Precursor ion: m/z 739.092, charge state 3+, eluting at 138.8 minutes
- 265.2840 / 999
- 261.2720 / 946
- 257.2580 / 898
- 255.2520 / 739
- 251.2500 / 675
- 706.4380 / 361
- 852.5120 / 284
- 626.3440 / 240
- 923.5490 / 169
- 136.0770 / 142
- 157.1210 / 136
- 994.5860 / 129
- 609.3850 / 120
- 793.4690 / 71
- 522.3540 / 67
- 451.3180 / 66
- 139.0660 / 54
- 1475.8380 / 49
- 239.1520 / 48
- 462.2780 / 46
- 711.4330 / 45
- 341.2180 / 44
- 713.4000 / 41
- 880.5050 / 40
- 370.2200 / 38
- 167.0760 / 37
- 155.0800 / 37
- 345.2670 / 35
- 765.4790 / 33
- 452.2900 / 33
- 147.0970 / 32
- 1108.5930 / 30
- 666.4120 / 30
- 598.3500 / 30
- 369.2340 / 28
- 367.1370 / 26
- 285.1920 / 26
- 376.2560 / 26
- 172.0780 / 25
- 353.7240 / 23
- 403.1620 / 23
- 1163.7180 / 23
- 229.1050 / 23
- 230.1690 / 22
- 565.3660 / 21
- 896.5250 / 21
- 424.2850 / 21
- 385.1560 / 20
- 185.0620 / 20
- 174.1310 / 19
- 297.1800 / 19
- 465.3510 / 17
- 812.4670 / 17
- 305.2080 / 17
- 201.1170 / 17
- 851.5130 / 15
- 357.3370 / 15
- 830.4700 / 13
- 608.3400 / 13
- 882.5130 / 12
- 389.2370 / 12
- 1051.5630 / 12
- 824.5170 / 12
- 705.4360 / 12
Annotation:
mz,ion
451.3180,y1
522.3540,y2
609.3850,y3
706.4380,y4
353.7240,y4^2
793.4690,y5
880.5050,y6
1051.5630,y8
1108.5930,y9
376.2560,b1
626.3440,b3
852.5120,b5
923.5490,b6
994.5860,b7
608.3400,b3-18
598.3500,a3
824.5170,a5
136.0770,immonium Y
Sequence: [+304.2071]-ASYLLAALGGNSSPSAK[+304.2071] (confidence 99%)
Mods: a TMTpro tag on the N-terminus and a TMTpro tag on K17 | Elemental formula: C86[13C]14H165N21[15N]4O30 | Monoisotopic mass: 2214.2505 Da | Bonds covered: 13 of 16 | Precursor neutral mass: 2214.254 Da | Order not fixed by the main ion series: S2-Y3, G10-N11

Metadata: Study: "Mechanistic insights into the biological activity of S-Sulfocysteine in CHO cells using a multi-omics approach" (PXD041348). The biological source of the sample is Cricetulus griseus. The sample: run type: fraction series; strain: CHO-K1 GS; material: cells; extract: tryptic peptides, high pH reversed-phase fraction; fraction: fraction 4. Enzyme: trypsin. MS/MS acquired on timsTOF Pro.